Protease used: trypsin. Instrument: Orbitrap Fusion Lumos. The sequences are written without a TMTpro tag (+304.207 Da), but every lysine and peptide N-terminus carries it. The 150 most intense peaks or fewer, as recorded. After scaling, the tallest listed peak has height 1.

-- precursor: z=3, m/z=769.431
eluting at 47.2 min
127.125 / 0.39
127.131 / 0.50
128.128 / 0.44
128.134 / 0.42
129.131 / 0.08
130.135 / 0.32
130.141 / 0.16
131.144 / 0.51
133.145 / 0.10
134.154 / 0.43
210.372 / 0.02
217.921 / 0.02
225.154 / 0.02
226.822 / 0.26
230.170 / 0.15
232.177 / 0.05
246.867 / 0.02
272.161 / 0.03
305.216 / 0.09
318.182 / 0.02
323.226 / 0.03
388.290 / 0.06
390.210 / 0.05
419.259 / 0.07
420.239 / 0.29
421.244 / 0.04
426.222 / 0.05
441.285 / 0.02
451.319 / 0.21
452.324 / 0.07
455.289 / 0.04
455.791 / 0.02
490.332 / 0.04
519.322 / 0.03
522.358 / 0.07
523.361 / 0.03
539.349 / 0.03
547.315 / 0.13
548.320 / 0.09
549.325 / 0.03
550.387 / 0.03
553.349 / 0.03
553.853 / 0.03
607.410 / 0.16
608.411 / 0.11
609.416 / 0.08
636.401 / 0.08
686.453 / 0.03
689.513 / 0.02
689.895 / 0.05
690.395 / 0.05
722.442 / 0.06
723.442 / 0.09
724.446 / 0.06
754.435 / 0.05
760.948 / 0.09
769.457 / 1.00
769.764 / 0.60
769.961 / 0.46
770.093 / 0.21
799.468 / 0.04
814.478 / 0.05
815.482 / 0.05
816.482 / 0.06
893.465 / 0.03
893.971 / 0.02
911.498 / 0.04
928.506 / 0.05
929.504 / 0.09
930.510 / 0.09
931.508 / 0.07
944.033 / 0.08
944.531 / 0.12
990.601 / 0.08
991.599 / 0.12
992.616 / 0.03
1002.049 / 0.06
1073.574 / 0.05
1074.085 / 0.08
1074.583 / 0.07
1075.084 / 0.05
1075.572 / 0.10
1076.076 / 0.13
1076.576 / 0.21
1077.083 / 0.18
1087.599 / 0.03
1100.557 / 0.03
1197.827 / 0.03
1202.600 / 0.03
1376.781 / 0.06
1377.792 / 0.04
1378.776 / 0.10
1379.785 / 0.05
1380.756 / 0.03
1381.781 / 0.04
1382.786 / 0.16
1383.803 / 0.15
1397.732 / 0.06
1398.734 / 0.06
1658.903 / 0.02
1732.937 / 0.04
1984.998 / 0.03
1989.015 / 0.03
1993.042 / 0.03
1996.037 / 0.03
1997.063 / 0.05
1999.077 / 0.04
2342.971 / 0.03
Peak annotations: 127.125 (reporter), 127.131 (reporter), 128.128 (reporter), 128.134 (reporter), 129.131 (reporter), 130.135 (reporter), 130.141 (reporter), 131.144 (reporter), 133.145 (reporter), 134.154 (reporter), 305.216 (intact tag), 420.239 (b1), 421.244 (b1+i), 451.319 (y1), 452.324 (y1+i), 455.289 (b3²⁺), 455.791 (b3²⁺+i), 522.358 (y2), 523.361 (y2+i), 553.349 (b5²⁺), 553.853 (b5²⁺+i), 636.401 (y3), 686.453 (internal GKPV), 689.895 (b8²⁺), 690.395 (b8²⁺+i), 799.468 (y4), 911.498 (y5-NH3), 928.506 (y5), 944.033 (y12²⁺), 944.531 (y12²⁺+i), 1100.557 (y7), 1378.776 (b8), 1379.785 (b8+i), 1397.732 (y10), 1398.734 (y10+i)
Possible peptides:
#1 N(deam)GKPVTGDEYNAK, very strong
Modifications: deamidation on N1
Elemental formula: C83[13C]21H167N19[15N]6O32
Monoisotopic mass: 2305.2736 Da
Intensity explained: 43%
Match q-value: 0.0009
Precursor neutral mass: 2305.271 Da
Order taken from the database: G2-K3, P4-V5, G7-D8